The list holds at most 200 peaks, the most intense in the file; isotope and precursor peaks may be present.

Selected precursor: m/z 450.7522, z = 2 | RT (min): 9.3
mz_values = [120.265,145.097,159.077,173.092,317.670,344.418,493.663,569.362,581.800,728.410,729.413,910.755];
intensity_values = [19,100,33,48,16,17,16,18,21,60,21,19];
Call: TASMLLHK - 0.60
Marked peaks: 145.097 is a(2), 159.077 is int AS, 173.092 is b(2), 728.410 is y(6), 729.413 is y(6) isotope

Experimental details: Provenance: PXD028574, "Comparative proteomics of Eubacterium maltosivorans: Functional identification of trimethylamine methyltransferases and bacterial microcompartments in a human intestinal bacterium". Sample from Eubacterium maltosivorans. Recorded for this sample: material: cells; medium: basal medium with 2.5 g/L peptone and 2.5 g/L yeast extract; treatment: betaine; dose: 20 mM; time: late exponential phase. Protease: trypsin. The instrument in this experiment was Orbitrap Exploris 480; ions were fragmented by HCD.